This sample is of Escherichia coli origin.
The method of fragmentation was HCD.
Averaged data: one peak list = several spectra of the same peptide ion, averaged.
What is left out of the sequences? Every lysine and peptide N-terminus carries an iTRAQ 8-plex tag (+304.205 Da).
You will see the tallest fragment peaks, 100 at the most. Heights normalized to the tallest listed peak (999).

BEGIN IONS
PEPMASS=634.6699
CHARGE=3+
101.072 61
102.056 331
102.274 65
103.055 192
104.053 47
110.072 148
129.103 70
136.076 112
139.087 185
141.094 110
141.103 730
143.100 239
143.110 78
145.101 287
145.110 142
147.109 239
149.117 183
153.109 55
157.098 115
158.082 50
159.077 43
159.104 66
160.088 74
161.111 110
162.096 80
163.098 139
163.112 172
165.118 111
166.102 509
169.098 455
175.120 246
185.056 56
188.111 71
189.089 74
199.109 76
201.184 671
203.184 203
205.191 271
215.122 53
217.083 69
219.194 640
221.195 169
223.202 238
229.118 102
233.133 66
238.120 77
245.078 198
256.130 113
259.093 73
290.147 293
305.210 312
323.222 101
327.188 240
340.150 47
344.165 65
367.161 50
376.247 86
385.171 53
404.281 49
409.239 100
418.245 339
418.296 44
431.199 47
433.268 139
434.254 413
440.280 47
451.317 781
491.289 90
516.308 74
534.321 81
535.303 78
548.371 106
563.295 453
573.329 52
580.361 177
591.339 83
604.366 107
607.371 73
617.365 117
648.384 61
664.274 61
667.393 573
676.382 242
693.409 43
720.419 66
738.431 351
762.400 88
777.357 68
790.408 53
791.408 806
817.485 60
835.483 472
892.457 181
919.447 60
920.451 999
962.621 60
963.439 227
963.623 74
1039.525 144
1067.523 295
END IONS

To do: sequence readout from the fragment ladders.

The precursor ion at m/z 634.6699 carries charge 3+, so its neutral mass is 1900.988 Da.

y ladder (C-terminus first), start = water + proton (19.018):
y1 451.317: +432.299 = K(+304.21)
y2 580.361: +129.044 = E
y3 667.393: +87.032 = S
y4 738.431: +71.038 = A
y5 835.483: +97.052 = P
Last y ion to whole peptide (MH+): 1066.51 = a gap of unknown composition

b fragments, read from the N-terminus, starting with one proton (1.007):
b1 434.254: +433.247 = E with the terminal +304.21
b2 563.295: +129.041 = E
b3 676.382: +113.087 = L/I
b4 791.408: +115.026 = D
b5 920.451: +129.043 = E
b6 1067.523: +147.072 = F

Match: EELDEFPASEK, calculated mass 1900.988 Da. The mass differences alone cannot distinguish L from I.

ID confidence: secure, 99%
Peaks accounted for: {"102.06": "imm E", "238.12": "internal PAS-H2O", "256.13": "internal PAS", "305.21": "whole tag", "385.17": "internal PASE", "409.24": "y5-H2O++", "418.25": "y5++", "434.25": "b1", "451.32": "y1", "535.30": "a2", "563.30": "b2", "580.36": "y2", "648.38": "a3", "667.39": "y3", "676.38": "b3", "720.42": "y4-H2O", "738.43": "y4", "791.41": "b4", "835.48": "y5", "892.46": "a5", "920.45": "b5", "1039.53": "a6", "1067.52": "b6"}